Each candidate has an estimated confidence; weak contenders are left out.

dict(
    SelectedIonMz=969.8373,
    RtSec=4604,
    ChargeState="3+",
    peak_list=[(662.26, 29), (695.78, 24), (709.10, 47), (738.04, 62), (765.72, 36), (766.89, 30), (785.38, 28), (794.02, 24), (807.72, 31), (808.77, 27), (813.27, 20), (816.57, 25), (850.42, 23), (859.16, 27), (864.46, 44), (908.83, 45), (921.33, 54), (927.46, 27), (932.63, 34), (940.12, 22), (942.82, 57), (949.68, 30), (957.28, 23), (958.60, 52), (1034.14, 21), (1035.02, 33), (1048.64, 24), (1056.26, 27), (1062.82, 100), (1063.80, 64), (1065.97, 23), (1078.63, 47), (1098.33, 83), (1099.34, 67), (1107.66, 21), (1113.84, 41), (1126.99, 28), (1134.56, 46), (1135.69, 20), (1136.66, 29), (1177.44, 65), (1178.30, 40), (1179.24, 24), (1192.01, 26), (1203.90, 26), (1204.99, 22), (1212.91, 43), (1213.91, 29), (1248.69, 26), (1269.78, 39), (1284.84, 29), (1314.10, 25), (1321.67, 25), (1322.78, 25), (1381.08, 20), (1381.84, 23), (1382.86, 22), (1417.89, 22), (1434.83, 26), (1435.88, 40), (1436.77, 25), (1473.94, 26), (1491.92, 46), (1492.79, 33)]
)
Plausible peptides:
#1 IADALASAAGHLDDLPGALSALSDLHAH(cam)K	very low
#2 IADALASAAGHLDDLPGALSALSDLH(cam)AHK	very low
#3 IADALASAAGHLDDLPGALSALSD(cam)LHAHK	very low
Ion assignments, taking the likeliest candidate: 662.26 [y5], 709.10 [y20+++ or b15-H2O++], 794.02 [y15++], 864.46 [y7], 908.83 [y17++ or y27+++], 1034.14 [y19++], 1048.64 [y9], 1062.82 [y20++], 1065.97 [b23++], 1098.33 [y21++], 1177.44 [y23++], 1212.91 [y24++], 1248.69 [y11], 1321.67 [b14], 1322.78 [b14 M+1], 1381.08 [b28++], 1434.83 [b15], 1473.94 [y14]

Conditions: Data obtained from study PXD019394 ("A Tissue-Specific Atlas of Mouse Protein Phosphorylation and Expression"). Sample: Mus musculus. The sample: run type: fraction series; material: brain; extract: whole proteome, in-gel tryptic digest; fraction: 12. The digestion used trypsin. Acquired on LTQ Orbitrap with CID. Fragments were measured at unit resolution, so match them within 0.5 m/z.